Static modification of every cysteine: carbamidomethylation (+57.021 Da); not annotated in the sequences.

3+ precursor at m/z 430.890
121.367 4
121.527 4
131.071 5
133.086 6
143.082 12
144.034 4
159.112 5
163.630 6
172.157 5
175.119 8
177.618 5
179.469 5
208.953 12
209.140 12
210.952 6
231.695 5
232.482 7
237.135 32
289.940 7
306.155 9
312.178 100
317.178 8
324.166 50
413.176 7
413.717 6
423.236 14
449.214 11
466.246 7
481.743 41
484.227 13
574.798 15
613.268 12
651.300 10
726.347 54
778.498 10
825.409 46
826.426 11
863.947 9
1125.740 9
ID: [+43.0058]-VSVHVIEGDHR (near certain, 99%)
Elemental formula: C54H87N19O18 | Protein: Fatty acid synthase (FASN, P49327) | Location: 2472-2482 | Precursor neutral mass: 1289.648 Da
Fragment assignments:
ion	m/z
b1	143.082
y1	175.119
int. VH-CO	209.140
int. VH	237.135
int. SVH-H2O	306.155
y2	312.178
int. SVH	324.166
int. SVHV	423.236
b4	466.246
y8^2+	481.743
y4	484.227
y10^2+	574.798
y5	613.268
y6	726.347

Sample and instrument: Species sampled: Homo sapiens. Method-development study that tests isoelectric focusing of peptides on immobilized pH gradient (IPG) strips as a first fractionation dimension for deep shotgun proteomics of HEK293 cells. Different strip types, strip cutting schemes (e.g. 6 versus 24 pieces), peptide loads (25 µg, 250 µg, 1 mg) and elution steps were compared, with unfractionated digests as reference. Sample conditions: run type: fraction series; strain: HEK293; material: cells; fraction: 12. Digested with trypsin. Frag. method: HCD.